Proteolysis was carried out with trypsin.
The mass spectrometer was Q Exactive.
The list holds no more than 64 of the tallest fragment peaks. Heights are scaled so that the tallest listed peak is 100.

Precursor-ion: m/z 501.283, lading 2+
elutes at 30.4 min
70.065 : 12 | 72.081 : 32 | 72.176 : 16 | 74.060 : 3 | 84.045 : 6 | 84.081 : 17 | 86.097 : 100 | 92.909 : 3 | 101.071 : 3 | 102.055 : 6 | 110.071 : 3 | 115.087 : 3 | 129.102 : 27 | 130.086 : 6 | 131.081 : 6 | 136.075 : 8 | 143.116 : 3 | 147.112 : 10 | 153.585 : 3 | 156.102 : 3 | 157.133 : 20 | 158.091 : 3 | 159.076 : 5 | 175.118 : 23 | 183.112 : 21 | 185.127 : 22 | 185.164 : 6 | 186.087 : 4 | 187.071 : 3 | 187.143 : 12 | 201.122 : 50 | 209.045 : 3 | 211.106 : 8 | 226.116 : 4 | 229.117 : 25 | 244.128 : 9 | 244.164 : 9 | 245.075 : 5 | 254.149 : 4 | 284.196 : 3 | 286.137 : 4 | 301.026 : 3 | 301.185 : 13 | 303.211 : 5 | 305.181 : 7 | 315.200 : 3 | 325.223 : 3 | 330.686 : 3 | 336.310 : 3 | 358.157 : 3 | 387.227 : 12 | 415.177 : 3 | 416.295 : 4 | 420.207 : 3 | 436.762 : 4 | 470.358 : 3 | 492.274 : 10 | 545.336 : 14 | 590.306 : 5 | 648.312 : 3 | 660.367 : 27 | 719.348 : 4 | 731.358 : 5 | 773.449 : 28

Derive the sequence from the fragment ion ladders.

With a charge of 2+, the precursor at m/z 501.283 amounts to 1000.551 Da as a neutral molecule.

Beginning at water plus a proton (19.018), read the y ions from the C-terminus:
y1 175.118: +156.100 = R
y2 303.211: +128.093 = K
y3 416.295: +113.084 = L/I
y4 545.336: +129.041 = E
y5 660.367: +115.031 = D
y6 773.449: +113.082 = L/I
MH+ - last y ion: 228.11 = tentatively D + L/I, or E + V, or M + P, order unknown

These steps get as far as <228.11>LDELKR, leaving the gaps open. Any L could be I.

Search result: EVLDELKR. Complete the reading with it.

EV accounts for the 228.11 gap (calc. 228.111).
Whole peptide: calculated 1000.555 Da, measured 1000.551.

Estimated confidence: confident
Ions assigned: 72.081 immonium V; 84.045 immonium E-H2O; 84.081 immonium K-NH3; 86.097 immonium L/I; 102.055 a1; 158.091 y1-NH3; 175.118 y1; 201.122 a2; 211.106 b2-H2O; 229.117 b2; 245.075 internal-DE; 303.211 y2; 330.686 y5++; 358.157 internal-LDE; 387.227 y6++; 416.295 y3; 436.762 y7++; 492.274 precursor-H2O++; 545.336 y4; 660.367 y5; 773.449 y6